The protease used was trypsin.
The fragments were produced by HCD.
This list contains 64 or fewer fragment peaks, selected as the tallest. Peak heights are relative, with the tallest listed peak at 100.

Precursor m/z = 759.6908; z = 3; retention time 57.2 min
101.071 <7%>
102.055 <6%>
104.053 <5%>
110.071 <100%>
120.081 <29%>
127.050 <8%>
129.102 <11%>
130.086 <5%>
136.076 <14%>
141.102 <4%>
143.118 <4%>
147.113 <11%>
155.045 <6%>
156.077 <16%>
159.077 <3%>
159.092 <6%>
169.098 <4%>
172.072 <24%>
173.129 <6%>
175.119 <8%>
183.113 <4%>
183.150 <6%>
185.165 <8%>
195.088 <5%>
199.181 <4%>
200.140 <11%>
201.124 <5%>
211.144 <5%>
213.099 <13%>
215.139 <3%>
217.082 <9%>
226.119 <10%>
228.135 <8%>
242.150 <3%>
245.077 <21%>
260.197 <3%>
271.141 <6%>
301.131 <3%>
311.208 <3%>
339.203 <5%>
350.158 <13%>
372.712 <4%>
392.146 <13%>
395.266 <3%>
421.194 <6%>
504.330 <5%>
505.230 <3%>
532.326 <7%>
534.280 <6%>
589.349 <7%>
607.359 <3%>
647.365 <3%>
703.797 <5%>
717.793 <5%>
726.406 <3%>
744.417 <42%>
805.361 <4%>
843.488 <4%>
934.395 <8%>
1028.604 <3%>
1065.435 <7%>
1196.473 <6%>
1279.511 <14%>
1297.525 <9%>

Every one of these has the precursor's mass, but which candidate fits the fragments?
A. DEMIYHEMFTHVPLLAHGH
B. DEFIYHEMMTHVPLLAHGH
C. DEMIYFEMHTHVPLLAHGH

It's B: DEFIYHEMMTHVPLLAHGH. How many b and y ions match? 13 for A, 18 for B and 13 for C.

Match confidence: 99%
Peak identities: 102.055 immonium E, 104.053 immonium M, 110.071 immonium H, 120.081 immonium F, 136.076 immonium Y, 156.077 y1, 183.150 internal PL-CO, 195.088 y2-H2O, 211.144 internal PL, 213.099 y2, 217.082 a2, 245.077 b2, 301.131 internal YH, 350.158 y3, 372.712 y7 2+, 392.146 b3, 395.266 internal PLLA, 421.194 y4, 505.230 b4, 532.326 internal PLLAH, 534.280 y5, 589.349 internal PLLAHG, 647.365 y6, 717.793 b11 2+, 744.417 y7, 805.361 b6, 843.488 y8, 934.395 b7, 1065.435 b8, 1196.473 b9, 1279.511 b10-H2O, 1297.525 b10